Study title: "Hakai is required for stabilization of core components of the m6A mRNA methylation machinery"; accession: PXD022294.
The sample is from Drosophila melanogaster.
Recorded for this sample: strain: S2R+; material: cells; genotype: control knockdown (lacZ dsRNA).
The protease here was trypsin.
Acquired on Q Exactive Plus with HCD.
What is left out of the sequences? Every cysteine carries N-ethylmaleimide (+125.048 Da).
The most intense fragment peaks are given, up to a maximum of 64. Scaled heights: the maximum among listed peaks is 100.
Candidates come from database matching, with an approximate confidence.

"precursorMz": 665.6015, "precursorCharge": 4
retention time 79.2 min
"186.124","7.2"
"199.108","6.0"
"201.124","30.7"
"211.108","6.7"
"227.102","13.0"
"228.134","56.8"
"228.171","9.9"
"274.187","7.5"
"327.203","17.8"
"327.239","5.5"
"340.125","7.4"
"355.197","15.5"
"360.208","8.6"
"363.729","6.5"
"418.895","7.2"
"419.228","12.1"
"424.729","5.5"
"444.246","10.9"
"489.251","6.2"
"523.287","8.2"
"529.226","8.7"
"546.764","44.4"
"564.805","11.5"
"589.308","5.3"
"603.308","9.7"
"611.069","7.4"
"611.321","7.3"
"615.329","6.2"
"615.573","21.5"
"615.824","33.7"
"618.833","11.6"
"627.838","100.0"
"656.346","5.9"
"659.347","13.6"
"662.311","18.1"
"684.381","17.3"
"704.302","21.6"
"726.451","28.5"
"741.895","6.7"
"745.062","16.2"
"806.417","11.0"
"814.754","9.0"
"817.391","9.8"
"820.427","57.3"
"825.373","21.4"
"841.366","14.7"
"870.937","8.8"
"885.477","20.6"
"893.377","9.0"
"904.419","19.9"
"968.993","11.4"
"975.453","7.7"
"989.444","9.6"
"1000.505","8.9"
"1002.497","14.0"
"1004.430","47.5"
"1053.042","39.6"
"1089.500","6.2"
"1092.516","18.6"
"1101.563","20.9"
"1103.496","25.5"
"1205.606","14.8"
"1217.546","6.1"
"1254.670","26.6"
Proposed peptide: TVPEKPAPVEEDIPSDTQPPKKEK [probable]
Mods: none; Precursor error: +0.6 ppm; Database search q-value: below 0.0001; Source protein: Adipocyte plasma membrane-associated protein Hemomucin (Hmu, Q9VB46); Taxon: Drosophila melanogaster; Precursor neutral mass: 2658.377 Da
Peak identities: y(11)++ at 627.838; y(22)+++ at 820.427; y(19)++ at 1053.042; y(22)++++ isotope at 615.824; b(2) at 201.124; y(6) at 726.451; y(11) at 1254.670; y(22)++++ at 615.573; y(12)++ at 684.381; y(20)+++ at 745.062; internal PEK at 355.197; y(11)-H2O++ at 618.833; y(17)++ at 968.993; y(14)++ at 806.417; y(15)++ at 870.937; internal PSDTQ at 529.226; internal PEKPA at 523.287; y(11)+++ at 418.895; y(13)++ at 741.895; y(6)++ at 363.729; b(11)++ at 589.308